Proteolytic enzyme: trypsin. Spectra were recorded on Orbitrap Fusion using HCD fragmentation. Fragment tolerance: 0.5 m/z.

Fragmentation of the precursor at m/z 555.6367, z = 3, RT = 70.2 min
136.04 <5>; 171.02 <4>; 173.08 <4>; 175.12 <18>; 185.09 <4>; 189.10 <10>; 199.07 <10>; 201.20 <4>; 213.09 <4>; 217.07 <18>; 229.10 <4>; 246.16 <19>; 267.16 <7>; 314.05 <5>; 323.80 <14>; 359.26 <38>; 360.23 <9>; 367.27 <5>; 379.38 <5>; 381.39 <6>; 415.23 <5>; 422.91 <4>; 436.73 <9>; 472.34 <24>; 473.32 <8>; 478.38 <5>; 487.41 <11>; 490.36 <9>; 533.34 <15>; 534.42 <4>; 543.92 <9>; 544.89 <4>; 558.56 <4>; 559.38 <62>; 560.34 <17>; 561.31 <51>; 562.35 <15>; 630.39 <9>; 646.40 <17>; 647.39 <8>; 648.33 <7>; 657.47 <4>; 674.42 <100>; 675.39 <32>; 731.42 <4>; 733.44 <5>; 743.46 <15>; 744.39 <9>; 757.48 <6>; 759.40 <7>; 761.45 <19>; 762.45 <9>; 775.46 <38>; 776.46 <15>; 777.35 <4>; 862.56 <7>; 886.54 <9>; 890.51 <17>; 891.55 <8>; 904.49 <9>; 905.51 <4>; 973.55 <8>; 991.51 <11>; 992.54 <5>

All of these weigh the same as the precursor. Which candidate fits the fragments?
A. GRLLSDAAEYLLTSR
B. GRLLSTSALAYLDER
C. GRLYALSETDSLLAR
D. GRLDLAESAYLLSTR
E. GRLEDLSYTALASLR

C, namely GRLYALSETDSLLAR. b and y ions that find a matching peak: 1 for A, 1 for B, 14 for C, 2 for D and 5 for E.

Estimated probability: 99%
Fragment annotation: Imm-Y (136.04), y1 (175.12), y2-NH3 (229.10), y2 (246.16), y3 (359.26), y3+i (360.23), y7-H2O^2 (379.38), b7^2 (381.39), b8-H2O^2 (436.73), y4 (472.34), y4+i (473.32), b9-H2O^2 or y9-H2O^2 (487.41), b4 (490.36), a5 (533.34), y10-H2O^2 (543.92), y5 (559.38), y5+i (560.34), b5 (561.31), b5+i (562.35), a6 (646.40), y6 or b6 (674.42), b7-H2O (743.46), b7-H2O+i (744.39), y7-H2O (757.48), b7 (761.45), b7+i (762.45), y7 (775.46), y7+i (776.46), b8 (890.51), b8+i (891.55), y8 (904.49), y8+i (905.51), b9-H2O or y9-H2O (973.55), y9 or b9 (991.51)